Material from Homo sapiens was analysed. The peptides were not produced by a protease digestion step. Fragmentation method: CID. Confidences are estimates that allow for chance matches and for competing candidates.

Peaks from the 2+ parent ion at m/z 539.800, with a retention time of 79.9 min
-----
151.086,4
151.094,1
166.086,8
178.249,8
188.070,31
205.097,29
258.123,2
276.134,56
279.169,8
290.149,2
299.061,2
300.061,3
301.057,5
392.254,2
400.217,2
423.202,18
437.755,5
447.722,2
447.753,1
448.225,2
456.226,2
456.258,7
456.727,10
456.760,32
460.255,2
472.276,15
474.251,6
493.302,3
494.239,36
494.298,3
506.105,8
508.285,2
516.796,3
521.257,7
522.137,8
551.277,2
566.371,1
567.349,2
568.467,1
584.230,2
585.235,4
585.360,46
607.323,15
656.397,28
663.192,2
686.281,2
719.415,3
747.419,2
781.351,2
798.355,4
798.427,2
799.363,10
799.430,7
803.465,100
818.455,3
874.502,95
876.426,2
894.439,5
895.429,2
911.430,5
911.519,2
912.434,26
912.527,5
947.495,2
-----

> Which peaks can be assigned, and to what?
205.097: y1+; 258.123: y2-H2O+; 276.134: y2+; 290.149: int(AFA); 423.202: y3+; 437.755: b8++; 472.276: b4+; 494.239: y4+; 567.349: b5-H2O+; 585.360: b5+; 607.323: y5+; 656.397: b6+; 803.465: b7+; 874.502: b8+

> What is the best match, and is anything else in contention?
KETIIAFAW
Chance of being right: 0.99
Next best: none

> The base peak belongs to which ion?
The peak at m/z 803.465 is the ion b7+, which here means the first 7 residues (KETIIAF), charge 1+.

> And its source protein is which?
Eukaryotic translation initiation factor 3 subunit B (EIF3B, P55884), residues 562 to 570.

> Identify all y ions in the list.
y1, y2, y3, y4 and y5.

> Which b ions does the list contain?
b4, b5, b6, b7 and b8.